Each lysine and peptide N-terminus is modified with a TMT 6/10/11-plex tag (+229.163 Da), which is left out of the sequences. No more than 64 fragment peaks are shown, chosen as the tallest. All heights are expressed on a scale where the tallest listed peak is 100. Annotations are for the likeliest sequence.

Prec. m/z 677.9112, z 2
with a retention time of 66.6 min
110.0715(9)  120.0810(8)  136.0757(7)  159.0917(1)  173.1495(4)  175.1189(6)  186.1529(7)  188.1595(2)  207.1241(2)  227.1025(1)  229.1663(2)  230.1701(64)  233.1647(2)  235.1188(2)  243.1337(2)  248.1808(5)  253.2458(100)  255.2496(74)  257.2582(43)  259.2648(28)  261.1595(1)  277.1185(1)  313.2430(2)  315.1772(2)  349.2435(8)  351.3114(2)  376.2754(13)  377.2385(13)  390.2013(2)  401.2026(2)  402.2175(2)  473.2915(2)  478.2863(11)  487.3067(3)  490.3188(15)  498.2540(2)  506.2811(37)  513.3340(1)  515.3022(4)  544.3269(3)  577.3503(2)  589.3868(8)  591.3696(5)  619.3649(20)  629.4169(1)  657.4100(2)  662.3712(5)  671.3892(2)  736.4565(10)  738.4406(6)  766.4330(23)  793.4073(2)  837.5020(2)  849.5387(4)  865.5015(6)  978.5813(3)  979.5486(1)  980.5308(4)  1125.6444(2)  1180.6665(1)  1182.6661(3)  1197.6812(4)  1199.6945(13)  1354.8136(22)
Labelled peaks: 376.2754 is y1; 490.3188 is y2; 589.3868 is y3; 736.4565 is y4; 849.5387 is y5; 978.5813 is y6; 377.2385 is b1; 506.2811 is b2; 619.3649 is b3; 766.4330 is b4; 865.5015 is b5; 979.5486 is b6; 473.2915 is y2-17; 349.2435 is a1; 478.2863 is a2; 591.3696 is a3; 738.4406 is a4; 837.5020 is a5; 1354.8136 is parent; 390.2013 is int. ELF; 120.0810 is imm. F; 230.1701 is whole tag
Putative peptide: FELFVNK 99%
Modified residues: only the fixed ones
Theoretical neutral mass: 1353.8062 Da
Cleavages seen: 6 of 6
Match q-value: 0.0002
Protein: Lysine--tRNA ligase (KIW84_014071, A0A9D5GYN3)
Location: 504-510
Organism: Pisum sativum
Observed mass: 1353.808 Da
Order not shown by the fragments: none

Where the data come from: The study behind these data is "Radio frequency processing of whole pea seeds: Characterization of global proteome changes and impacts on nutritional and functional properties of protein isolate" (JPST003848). Organism(s): Lathyrus oleraceus subsp. oleraceus. The sample: material: seed protein isolate. Enzymatic digestion was performed using trypsin. Instrument: Q Exactive.